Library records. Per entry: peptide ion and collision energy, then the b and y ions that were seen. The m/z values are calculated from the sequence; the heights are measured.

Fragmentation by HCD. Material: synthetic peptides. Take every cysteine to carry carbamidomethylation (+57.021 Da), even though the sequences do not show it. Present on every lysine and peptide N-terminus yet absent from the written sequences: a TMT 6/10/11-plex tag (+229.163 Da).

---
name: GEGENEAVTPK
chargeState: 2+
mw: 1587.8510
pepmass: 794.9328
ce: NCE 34
mzs: [287.192, 376.276, 416.234, 473.328, 574.376, 602.298, 673.445, 716.341, 744.482, 845.384, 873.524, 916.421, 987.567, 1015.489, 1116.537, 1173.631]
intensities: [60, 140, 160, 1000, 370, 180, 120, 110, 150, 270, 50, 290, 50, 340, 370, 60]
annotation: ["b1", "y1", "b2", "y2", "y3", "b4", "y4", "b5", "y5", "b6", "y6", "b7", "y7", "b8", "b9", "y9"]

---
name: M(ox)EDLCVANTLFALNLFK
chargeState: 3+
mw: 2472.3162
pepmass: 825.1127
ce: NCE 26
mzs: [376.276, 523.344, 541.334, 621.275, 636.428, 734.359, 750.471, 863.555, 894.390, 934.592, 993.458, 1081.661, 1178.538, 1194.745, 1279.586, 1392.670, 1539.739]
intensities: [450, 1000, 20, 20, 320, 40, 640, 350, 110, 230, 180, 350, 30, 30, 80, 80, 30]
annotation: ["y1", "y2", "y7^2+", "b3", "y3", "b4", "y4", "y5", "b5", "y6", "b6", "y7", "b8", "y8", "b9", "b10", "b11"]

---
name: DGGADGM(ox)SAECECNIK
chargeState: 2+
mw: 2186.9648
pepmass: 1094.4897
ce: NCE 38
mzs: [345.197, 376.276, 402.219, 459.240, 489.360, 530.277, 603.403, 645.304, 702.326, 763.433, 849.361, 892.476, 936.393, 1007.430, 1052.507, 1136.473, 1181.549, 1252.586, 1339.618]
intensities: [460, 760, 90, 160, 210, 140, 180, 1000, 150, 190, 30, 70, 20, 20, 110, 20, 50, 70, 50]
annotation: ["b1", "y1", "b2", "b3", "y2", "b4", "y3", "b5", "b6", "y4", "b7", "y5", "b8", "b9", "y6", "b10", "y7", "y8", "y9"]